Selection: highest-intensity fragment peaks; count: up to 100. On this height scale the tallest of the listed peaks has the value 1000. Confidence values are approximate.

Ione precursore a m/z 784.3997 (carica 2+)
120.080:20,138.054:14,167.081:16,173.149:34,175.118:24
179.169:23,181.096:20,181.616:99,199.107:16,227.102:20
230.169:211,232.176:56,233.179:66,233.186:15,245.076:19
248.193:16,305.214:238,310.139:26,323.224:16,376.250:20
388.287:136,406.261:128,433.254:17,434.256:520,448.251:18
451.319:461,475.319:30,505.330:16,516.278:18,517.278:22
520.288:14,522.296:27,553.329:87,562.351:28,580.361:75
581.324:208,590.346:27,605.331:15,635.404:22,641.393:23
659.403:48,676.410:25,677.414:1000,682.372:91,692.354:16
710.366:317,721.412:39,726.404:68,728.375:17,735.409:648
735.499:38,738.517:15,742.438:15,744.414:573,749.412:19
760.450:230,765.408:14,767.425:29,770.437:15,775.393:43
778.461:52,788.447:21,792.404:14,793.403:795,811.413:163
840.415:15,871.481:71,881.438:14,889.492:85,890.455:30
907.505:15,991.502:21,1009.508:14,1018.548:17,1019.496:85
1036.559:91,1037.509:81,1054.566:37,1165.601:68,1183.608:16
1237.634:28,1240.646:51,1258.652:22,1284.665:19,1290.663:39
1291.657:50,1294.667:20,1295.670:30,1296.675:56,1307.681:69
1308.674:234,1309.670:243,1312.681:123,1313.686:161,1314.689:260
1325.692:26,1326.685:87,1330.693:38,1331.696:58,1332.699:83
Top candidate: (+304.21)-EFET(+79.97)PEK(+304.21)
Match confidence: 0.99
PTMs: a TMTpro tag on the N-terminus, phosphorylation on T4 and a TMTpro tag on K7; Molecular formula: C55[13C]14H109N10[15N]4O24P; Monoisotopic mass: 1566.7828 Da; Precursor mass error: +1.3 ppm; Share of listed intensity explained: 56%; Bonds covered: 6 of 6; Protein: Nucleolar protein 58 (NOP58, Q9Y2X3); Organism: Homo sapiens; Observed mass: 1566.785 Da; Order not shown by the fragments: none
Peaks accounted for:
mz,ion
120.080,imm. F
199.107,internal PE-CO
227.102,internal PE
305.214,cleaved tag
406.261,a1
434.256,b1
451.319,y1
553.329,a2
562.351,y2-H2O
580.361,y2
581.324,b2
659.403,y3-H2O
677.414,y3
682.372,a3
692.354,b3-H2O
710.366,b3
735.409,p-H3PO4 2+
760.450,y4-H3PO4
775.393,p-H2O 2+
793.403,b4-H3PO4
840.415,y4-H2O
889.492,y5-H3PO4
890.455,b5-H3PO4
1019.496,b6-H3PO4
1036.559,y6-H3PO4

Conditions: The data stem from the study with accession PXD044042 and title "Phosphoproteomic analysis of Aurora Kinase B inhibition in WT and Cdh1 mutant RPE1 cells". The biological source of the sample is Homo sapiens. The sample: strain: RPE1; material: cells; tmt mix: wild type and Cdh1 mutant, barasertib and untreated. Proteolysis: trypsin. Instrument: Orbitrap Eclipse (fragmentation by HCD).